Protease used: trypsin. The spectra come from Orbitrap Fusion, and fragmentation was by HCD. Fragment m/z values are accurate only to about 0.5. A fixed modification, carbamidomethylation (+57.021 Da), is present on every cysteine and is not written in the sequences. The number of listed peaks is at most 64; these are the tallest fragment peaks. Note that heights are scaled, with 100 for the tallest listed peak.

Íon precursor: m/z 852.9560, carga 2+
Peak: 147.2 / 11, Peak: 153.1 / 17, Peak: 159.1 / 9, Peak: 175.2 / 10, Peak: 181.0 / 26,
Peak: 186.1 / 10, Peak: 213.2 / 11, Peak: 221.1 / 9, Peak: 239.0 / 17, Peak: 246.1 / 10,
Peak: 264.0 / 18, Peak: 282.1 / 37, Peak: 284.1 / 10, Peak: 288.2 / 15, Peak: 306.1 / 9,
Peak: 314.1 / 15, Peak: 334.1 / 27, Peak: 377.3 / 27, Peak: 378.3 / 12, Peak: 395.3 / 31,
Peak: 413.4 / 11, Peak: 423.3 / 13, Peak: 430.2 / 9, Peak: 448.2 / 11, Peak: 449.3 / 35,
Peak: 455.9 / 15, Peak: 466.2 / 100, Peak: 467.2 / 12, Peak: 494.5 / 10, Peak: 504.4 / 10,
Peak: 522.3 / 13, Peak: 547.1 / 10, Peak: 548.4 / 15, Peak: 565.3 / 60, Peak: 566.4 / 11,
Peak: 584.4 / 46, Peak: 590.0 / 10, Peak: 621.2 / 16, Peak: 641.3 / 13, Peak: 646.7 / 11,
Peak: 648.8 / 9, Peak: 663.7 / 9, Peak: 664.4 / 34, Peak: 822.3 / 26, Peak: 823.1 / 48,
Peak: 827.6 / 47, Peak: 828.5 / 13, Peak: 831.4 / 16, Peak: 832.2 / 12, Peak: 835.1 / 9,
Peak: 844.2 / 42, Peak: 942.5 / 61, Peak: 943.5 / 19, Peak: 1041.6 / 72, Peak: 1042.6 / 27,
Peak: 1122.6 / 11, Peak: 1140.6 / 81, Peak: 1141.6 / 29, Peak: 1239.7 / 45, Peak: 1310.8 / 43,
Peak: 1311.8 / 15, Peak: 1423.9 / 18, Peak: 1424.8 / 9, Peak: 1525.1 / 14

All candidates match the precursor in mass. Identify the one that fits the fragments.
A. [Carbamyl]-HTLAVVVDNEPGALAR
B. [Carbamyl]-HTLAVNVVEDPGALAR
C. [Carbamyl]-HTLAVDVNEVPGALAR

Answer: A ([Carbamyl]-HTLAVVVDNEPGALAR).

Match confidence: 90%
Peak assignments: 466.2 [b4], 1140.6 [y11], 1041.6 [y10], 942.5 [y9], 565.3 [b5], 827.6 [y8], 584.4 [y6], 1239.7 [y12], 1310.8 [y13], 844.2 [parent-H2O++], 282.1 [b2], 664.4 [b6], 395.3 [b3], 1141.6 [y11 M+1], 1042.6 [y10 M+1], 377.3 [b3-H2O], 181.0 [b1], 943.5 [y9 M+1], 264.0 [b2-H2O], 1423.9 [y14], 153.1 [a1], 1311.8 [y13 M+1], 828.5 [y8 M+1], 467.2 [b4 M+1], 1122.6 [y11-H2O], 448.2 [b4-H2O], 175.2 [y1], 246.1 [y2], 1424.8 [y14 M+1], 430.2 [y4]